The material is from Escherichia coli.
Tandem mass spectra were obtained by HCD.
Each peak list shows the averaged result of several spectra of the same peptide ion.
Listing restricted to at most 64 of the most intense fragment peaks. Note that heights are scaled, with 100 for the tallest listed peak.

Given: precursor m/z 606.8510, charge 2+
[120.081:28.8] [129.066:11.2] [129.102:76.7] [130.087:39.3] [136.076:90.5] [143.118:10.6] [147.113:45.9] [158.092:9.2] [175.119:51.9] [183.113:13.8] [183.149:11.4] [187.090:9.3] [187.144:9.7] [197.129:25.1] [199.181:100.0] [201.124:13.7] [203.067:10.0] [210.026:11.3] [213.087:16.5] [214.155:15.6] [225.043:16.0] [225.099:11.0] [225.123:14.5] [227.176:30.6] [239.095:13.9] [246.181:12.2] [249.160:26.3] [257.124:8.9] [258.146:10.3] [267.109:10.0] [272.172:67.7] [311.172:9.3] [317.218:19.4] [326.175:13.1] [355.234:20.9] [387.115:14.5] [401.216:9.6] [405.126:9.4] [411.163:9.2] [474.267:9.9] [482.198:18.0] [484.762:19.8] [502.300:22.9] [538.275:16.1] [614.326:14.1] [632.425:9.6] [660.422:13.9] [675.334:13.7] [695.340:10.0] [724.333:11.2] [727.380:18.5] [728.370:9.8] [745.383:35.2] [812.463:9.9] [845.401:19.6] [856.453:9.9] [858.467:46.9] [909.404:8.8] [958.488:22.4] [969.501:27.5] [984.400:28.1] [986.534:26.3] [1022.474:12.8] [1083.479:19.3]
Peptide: LLQLS[Formyl]QGQAVK
Certainty: 0.99
Modified residues: formylation on S5 | Chemical formula: C53H93N15O17 | Calculated mass: 1211.6874 Da | Bond coverage: 7 of 10 | Taxon: Escherichia coli | Residues the ladder does not order: S5-Q6, G7-Q8
Assignments: {"y(1)": 147.113, "y(2)": 246.181, "y(3)": 317.218, "y(5)": 502.300, "y(7)": 745.383, "y(8)": 858.467, "y(9)": 986.534, "b(2)": 227.176, "b(3)": 355.234, "y(1)-H2O": 129.102, "y(1)-NH3": 130.087, "y(7)-H2O": 727.380, "y(9)-NH3": 969.501, "y(9)-H2O^2": 484.762, "a(2)": 199.181, "internal-GQA": 257.124, "y(7)-H2O+i": 728.370}